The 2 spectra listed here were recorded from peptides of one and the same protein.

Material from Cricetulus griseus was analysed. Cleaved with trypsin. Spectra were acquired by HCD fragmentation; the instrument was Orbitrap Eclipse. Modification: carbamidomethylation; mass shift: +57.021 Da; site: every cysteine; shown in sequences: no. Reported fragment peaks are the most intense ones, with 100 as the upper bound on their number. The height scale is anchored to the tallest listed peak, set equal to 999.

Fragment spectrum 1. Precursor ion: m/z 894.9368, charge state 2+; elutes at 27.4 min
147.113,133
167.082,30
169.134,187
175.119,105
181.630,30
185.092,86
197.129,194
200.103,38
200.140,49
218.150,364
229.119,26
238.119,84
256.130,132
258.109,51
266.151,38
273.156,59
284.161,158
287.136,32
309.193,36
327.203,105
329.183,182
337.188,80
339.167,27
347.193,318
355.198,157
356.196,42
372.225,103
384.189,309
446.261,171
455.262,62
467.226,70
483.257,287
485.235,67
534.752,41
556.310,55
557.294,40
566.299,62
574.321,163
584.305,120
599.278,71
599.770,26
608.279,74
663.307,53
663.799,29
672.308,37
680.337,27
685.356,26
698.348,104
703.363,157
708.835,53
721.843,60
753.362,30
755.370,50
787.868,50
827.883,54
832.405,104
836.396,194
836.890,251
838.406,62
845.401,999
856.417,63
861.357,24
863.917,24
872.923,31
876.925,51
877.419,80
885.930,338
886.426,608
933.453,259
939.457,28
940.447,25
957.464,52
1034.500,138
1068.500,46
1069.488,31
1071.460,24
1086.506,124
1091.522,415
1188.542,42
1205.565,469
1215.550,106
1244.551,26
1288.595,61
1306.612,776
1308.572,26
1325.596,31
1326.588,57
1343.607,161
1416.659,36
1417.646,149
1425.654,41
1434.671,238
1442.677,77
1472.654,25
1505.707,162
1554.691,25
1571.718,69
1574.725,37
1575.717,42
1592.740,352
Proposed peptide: VPSAQTNGTTEEQVEAK
Estimated confidence: 99%
Annotated peaks: 845.401 -> y16^2, 1306.612 -> y12, 886.426 -> prec-17^2, 1205.565 -> y11, 1091.522 -> y10, 218.150 -> y2, 1592.740 -> y15, 885.930 -> prec-18^2, 347.193 -> y3, 384.189 -> internal-PSAQ, 483.257 -> b5, 933.453 -> y8, 836.890 -> y16-17^2, 1434.671 -> y13, 197.129 -> b2, 836.396 -> y16-18^2, 169.134 -> a2, 329.183 -> y3-18, 446.261 -> y4, 574.321 -> y5, 1505.707 -> y14, 1343.607 -> b13, 284.161 -> b3, 703.363 -> y6, 355.198 -> b4, 1417.646 -> y13-17, 1034.500 -> y9, 147.113 -> y1, 256.130 -> internal-PSA, 1086.506 -> b11, 584.305 -> b6, 1215.550 -> b12, 327.203 -> a4, 832.405 -> y7, 698.348 -> b7, 185.092 -> internal-PS, 238.119 -> internal-PSA-18, 337.188 -> b4-18, 1442.677 -> b14, 599.278 -> internal-PSAQTN, 467.226 -> y8^2, 1571.718 -> b15, 485.235 -> internal-PSAQT, 856.417 -> b9, 455.262 -> a5, 566.299 -> b6-18, 838.406 -> b9-18, 1288.595 -> y12-18, 1326.588 -> b13-17, 556.310 -> y5-18, 708.835 -> y13-18^2, 957.464 -> b10, 258.109 -> internal-EQ, 755.370 -> b8, 787.868 -> y15-18^2, 200.140 -> y2-18, 1068.500 -> b11-18, 1188.542 -> y11-17, 1575.717 -> y15-17, 1425.654 -> b14-17, 557.294 -> y5-17, 266.151 -> b3-18, 200.103 -> internal-AQ, 1574.725 -> y15-18, 1416.659 -> y13-18, 287.136 -> internal-SAQ, 1325.596 -> b13-18, 1069.488 -> b11-17, 167.082 -> internal-PS-18, 753.362 -> y14^2, 939.457 -> b10-18, 680.337 -> b7-18, 685.356 -> y6-18, 229.119 -> internal-VE, 1554.691 -> b15-17

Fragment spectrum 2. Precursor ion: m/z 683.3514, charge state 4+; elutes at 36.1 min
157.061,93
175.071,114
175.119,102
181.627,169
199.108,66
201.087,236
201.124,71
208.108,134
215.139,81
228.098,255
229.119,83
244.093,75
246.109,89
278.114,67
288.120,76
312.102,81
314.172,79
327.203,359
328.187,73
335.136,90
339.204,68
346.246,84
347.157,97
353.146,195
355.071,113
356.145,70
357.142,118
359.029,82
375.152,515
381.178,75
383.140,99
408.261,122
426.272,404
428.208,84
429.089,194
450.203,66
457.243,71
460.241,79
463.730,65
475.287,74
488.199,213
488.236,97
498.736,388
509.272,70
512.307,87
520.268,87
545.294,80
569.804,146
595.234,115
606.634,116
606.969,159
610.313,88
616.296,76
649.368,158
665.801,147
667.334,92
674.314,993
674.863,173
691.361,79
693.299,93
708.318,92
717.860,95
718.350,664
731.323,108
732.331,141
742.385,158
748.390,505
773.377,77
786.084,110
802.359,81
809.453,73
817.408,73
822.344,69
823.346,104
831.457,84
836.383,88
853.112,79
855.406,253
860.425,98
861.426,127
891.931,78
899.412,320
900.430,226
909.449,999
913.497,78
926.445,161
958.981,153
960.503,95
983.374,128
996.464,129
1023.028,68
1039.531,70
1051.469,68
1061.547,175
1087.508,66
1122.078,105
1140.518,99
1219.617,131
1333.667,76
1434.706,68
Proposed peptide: SSAEIPTKVPSAQTNGTTEEQVEAKK
Estimated confidence: 99%
Annotated peaks: 909.449 -> y17^2, 375.152 -> b4, 748.390 -> y21^3, 426.272 -> internal-PTKV, 327.203 -> internal-PTK, 228.098 -> b3-18, 488.199 -> internal-TEEQ, 1061.547 -> y9, 606.969 -> y17^3 isotope, 958.981 -> y18^2, 1219.617 -> y11, 357.142 -> b4-18, 606.634 -> y17^3, 175.071 -> b2, 786.084 -> y22^3, 1122.078 -> y21^2, 488.236 -> b5, 347.157 -> a4, 717.860 -> y13^2, 960.503 -> y8, 157.061 -> b2-18, 667.334 -> y12^2, 246.109 -> b3, 610.313 -> y11^2, 831.457 -> y7, 346.246 -> y3, 460.241 -> a5, 314.172 -> internal-AEI, 913.497 -> b9, 773.377 -> y14-17^2, 288.120 -> internal-SAE, 1333.667 -> y12, 475.287 -> y4, 817.408 -> y15^2, 1434.706 -> y13, 1023.028 -> y19^2

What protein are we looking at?
Cell growth-regulating nucleolar protein (Lyar, G3GWE6).

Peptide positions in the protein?
SSAEIPTKVPSAQTNGTTEEQVEAKK (156-181), VPSAQTNGTTEEQVEAK (164-180).

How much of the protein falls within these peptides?
The peptides include 26 of the 382 residues of the protein (7%).